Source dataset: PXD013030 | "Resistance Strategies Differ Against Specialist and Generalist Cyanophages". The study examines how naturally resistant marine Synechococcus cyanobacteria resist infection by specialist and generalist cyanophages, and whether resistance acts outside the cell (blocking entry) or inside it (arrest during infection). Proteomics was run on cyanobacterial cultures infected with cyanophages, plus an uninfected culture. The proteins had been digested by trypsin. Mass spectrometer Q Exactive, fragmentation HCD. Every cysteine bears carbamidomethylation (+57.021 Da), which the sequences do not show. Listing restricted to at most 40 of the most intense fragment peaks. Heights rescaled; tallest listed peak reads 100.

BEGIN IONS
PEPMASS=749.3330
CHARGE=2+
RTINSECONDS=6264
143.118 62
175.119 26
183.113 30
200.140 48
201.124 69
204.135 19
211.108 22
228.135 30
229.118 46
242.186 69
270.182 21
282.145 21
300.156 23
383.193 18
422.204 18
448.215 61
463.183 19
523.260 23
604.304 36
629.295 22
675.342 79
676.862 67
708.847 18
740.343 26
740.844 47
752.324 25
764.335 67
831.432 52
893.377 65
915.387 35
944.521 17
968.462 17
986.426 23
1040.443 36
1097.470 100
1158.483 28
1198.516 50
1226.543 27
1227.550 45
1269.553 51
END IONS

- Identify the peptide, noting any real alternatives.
  EVATGFECGVGTDR
Confidence: 0.90

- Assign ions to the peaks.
  175.119  y1
201.124  a2
211.108  b2-H2O
229.118  b2
282.145  b3-H2O
300.156  b3
383.193  b4-H2O
448.215  y4
604.304  y6
764.335  y7
893.377  y8
1040.443  y9
1097.470  y10
1198.516  y11
1269.553  y12